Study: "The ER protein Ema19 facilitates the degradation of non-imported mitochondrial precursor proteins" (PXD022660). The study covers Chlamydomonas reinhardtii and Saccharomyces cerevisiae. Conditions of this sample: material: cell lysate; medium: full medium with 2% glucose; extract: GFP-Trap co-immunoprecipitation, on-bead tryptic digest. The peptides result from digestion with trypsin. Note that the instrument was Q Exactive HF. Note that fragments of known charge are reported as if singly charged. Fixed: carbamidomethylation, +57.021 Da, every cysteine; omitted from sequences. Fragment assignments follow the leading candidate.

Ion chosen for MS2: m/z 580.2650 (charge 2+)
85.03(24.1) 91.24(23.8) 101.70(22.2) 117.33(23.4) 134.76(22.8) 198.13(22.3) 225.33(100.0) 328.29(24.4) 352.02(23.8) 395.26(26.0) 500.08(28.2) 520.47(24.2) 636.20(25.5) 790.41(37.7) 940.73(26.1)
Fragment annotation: y6 (790.41)
Rank 1: (pyro)-QEEDEKDKR - about even